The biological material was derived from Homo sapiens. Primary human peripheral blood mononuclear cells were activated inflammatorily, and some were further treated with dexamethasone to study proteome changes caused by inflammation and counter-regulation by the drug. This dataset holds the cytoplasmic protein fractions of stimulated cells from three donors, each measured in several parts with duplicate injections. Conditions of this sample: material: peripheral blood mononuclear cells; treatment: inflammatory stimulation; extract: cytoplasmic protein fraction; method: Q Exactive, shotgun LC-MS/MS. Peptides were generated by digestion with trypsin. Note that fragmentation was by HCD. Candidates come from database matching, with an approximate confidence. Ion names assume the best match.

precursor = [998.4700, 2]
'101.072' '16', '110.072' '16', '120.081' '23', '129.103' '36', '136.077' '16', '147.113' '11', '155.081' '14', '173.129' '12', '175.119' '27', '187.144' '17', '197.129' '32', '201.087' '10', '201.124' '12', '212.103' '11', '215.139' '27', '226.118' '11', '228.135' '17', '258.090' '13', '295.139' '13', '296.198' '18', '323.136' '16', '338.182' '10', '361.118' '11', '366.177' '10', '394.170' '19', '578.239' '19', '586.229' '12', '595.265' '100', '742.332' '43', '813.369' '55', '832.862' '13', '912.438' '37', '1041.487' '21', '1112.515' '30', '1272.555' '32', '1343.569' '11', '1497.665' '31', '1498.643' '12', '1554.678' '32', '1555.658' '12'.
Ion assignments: 101.072 (Imm-Q); 120.081 (Imm-F); 136.077 (Imm-Y); 155.081 (int. GP); 173.129 (int. TV-CO); 175.119 (y1); 187.144 (a2); 197.129 (b2-H2O); 201.087 (int. AE); 201.124 (int. TV); 212.103 (int. GPG); 215.139 (b2); 226.118 (int. PGA); 228.135 (int. VQ); 258.090 (int. PC[Carbamidomethyl]); 296.198 (b3-H2O); 338.182 (y2); 361.118 (int. C[Carbamidomethyl]AE); 578.239 (y4-NH3); 586.229 (int. PGAC[Carbamidomethyl]AE); 595.265 (y4); 742.332 (y5); 813.369 (y6); 832.862 (y15-H2O^2); 912.438 (y7); 1041.487 (y8); 1112.515 (y9); 1272.555 (y10); 1497.665 (y13); 1554.678 (y14)
Hits:
1. ITVQGPGAC[Carbamidomethyl]AEVAFPC[Carbamidomethyl]YR | almost certain
Modified residues: carbamidomethylation on C9 and carbamidomethylation on C16; Theoretical neutral mass: 1994.9343 Da; Explained intensity: 82%; Protein: Polyunsaturated fatty acid lipoxygenase ALOX12 (ALOX12, P18054); Location: 81-98; Protein's organism: Homo sapiens; Measured neutral mass: 1994.925 Da; Order not fixed by the main ion series: I1-T2, V3-Q4, P6-A8, P15-C16